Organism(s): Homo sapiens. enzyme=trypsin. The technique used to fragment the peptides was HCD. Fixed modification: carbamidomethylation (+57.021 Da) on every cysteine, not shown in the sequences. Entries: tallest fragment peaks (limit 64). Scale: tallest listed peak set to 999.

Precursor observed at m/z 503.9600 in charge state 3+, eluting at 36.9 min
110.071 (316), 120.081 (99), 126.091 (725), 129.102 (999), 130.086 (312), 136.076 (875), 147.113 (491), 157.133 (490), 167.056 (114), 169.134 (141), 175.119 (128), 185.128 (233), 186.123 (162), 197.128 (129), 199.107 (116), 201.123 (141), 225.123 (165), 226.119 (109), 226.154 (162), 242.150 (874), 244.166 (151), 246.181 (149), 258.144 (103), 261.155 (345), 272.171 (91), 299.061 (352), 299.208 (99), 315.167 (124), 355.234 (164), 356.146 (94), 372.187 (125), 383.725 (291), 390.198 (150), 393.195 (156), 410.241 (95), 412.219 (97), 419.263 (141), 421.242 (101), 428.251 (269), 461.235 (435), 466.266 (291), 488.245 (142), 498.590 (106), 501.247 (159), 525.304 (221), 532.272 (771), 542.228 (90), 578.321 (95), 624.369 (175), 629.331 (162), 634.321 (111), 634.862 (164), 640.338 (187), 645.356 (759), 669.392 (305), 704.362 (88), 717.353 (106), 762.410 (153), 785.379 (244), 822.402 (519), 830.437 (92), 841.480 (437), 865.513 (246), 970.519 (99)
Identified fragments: 147.113 y1; 261.155 y2; 390.198 y3; 461.235 y4; 532.272 y5; 645.356 y6; 841.480 y8; 421.242 y8^2+; 970.519 y9; 578.321 y11^2+; 634.862 y12^2+; 242.150 b2; 355.234 b3; 669.392 b6; 383.725 b7^2+; 865.513 b8; 129.102 y1-18; 130.086 y1-17; 372.187 y3-18; 225.123 b2-17; 299.208 int. KLG; 315.167 int. GKE; 412.219 int. GKEP; 428.251 int. LGKE
Candidates:
#1 [Acetyl]-AKLGKEPVLAAENK	secure, 99%
Calculated monoisotopic mass: 1508.8562 Da; Precursor error: +1.3 ppm; Share of listed intensity explained: 49%; Backbone bonds with an ion: 11 of 13; From protein: DNA-dependent metalloprotease SPRTN (SPRTN, Q9H040)